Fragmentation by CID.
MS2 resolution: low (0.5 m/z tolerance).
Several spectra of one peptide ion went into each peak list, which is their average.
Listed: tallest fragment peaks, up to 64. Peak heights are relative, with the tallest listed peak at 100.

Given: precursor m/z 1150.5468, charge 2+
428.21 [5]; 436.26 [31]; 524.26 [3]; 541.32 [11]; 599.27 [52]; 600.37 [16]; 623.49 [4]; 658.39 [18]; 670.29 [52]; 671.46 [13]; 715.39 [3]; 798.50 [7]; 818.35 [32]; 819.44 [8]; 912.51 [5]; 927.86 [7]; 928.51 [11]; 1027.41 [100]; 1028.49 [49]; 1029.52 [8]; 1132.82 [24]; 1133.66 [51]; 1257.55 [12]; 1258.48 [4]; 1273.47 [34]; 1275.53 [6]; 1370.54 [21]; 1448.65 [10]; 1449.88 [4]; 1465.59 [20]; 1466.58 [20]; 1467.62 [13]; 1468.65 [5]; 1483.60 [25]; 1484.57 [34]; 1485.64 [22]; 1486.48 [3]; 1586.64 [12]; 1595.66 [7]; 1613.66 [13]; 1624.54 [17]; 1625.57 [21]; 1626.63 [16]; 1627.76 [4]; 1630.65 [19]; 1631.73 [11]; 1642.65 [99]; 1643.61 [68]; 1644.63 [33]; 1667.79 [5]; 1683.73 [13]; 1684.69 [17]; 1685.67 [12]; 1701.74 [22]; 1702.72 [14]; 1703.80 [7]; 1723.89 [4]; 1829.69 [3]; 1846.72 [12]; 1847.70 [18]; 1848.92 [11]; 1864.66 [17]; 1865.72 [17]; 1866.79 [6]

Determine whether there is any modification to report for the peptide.
Yes. Modification entry: carbamidomethylation on C19.

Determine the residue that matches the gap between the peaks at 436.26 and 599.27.
The separation is 163.01, consistent with tyrosine (Y) at residue mass 163.06.

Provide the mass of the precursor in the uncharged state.
2299.079 Da, which is the difference m/z − 1.00728 multiplied by 2.

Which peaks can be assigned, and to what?
y3 +C(cam)EK 436.26, y4 +Y 599.27, y5 +A 670.29, y8 +PIF 1027.41, y12 1484.57, y14 +GT 1642.65, y16(2+) +LV 927.86, b7 658.39, b8 +G 715.39, b13 1273.47, b15 +PI 1483.60, b16 +F 1630.65, b17 +A 1701.74, b18 +Y 1864.66, y14-18 1624.54, y14-17 1625.57, y15-18 1723.89, b5-18 428.21, b6-18 541.32, b9-18 798.50, b15-18 1465.59, b16-17 1613.66, b17-18 1683.73, b17-17 1684.69, b18-18 1846.72, b18-17 1847.70, y11 or b14 1370.54, b15-17 or y12-18 1466.58, y4 M+1 600.37, y5 M+1 671.46, y8 M+1 1028.49, y12 M+1 1485.64, y14-17 M+1 1626.63, b16 M+1 1631.73, y14 M+1 1643.61, b17-17 M+1 1685.67, b17 M+1 1702.72, b18 M+1 1865.72

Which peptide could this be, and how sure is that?
SSSLALVGTNNNDPIFAYC(cam)EK (0.99)

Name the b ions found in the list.
b7, b8, b13, b15, b16, b17 and b18.

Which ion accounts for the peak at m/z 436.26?
The peak at m/z 436.26 is y3: the last 3 residues (CEK), charge 1+.

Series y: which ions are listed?
y3, y4, y5, y8, y12, y14 and y16.

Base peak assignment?
The annotation at m/z 1027.41 is y8, which stands for the last 8 residues (PIFAYCEK), charge 1+.